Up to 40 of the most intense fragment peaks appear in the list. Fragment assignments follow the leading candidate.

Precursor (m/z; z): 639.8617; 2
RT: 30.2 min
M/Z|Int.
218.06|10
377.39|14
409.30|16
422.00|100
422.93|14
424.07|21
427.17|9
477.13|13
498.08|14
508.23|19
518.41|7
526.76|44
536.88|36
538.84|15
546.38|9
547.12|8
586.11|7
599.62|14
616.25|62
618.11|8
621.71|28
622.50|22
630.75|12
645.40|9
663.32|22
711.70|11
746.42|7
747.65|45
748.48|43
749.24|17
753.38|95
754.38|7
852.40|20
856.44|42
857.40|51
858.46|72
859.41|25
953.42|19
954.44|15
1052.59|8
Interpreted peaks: y7^2 at 377.39 | b4-H2O at 409.30 | b4 at 427.17 | y9^2 at 477.13 | b5-H2O at 508.23 | y10^2 at 526.76 | y6 at 616.25 | precursor-H2O^2 at 630.75 | b6-H2O at 645.40 | b6 at 663.32 | y7 at 753.38 | y7 iso1 at 754.38 | y8 at 852.40 | y9 at 953.42 | y9 iso1 at 954.44 | y10 at 1052.59
Top candidate: LIVTVHPSAGER (prob. 0.99)
PTMs: none
Elemental formula: C56H95N17O17
Monoisotopic mass: 1277.7092 Da
Mass error: -0.3 ppm
Matched intensity: 38%
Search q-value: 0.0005
Observed mass: 1277.709 Da

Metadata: Peptides were generated by digestion with trypsin. Ion dissociation was performed by CID. Fragment tolerance: 0.5 m/z.